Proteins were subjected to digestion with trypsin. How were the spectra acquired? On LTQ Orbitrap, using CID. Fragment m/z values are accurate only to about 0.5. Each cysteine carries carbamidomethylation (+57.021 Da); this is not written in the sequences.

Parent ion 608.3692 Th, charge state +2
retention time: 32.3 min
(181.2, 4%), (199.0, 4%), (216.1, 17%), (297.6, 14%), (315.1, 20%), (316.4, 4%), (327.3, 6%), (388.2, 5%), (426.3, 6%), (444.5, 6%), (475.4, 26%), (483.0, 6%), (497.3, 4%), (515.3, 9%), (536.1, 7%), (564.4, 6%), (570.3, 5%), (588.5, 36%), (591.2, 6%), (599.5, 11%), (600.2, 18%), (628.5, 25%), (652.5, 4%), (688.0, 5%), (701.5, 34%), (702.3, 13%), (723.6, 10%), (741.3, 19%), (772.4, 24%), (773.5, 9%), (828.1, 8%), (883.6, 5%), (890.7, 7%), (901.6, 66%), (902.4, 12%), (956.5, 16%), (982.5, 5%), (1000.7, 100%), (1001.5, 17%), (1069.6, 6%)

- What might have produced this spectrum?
  SKVEAILSQLK (99%)

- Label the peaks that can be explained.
  b2-NH3: 199.0
b2: 216.1
b3: 315.1
y3: 388.2
b4-H2O: 426.3
b4: 444.5
y4: 475.4
b5-H2O: 497.3
b5: 515.3
y5-H2O: 570.3
y5: 588.5
prec-H2O++: 599.5
b6: 628.5
y6: 701.5
y6 M+1: 702.3
b7-H2O: 723.6
b7: 741.3
y7: 772.4
y7 M+1: 773.5
y8-H2O: 883.6
y8: 901.6
y8 M+1: 902.4
b9: 956.5
y9: 1000.7
y9 M+1: 1001.5
b10: 1069.6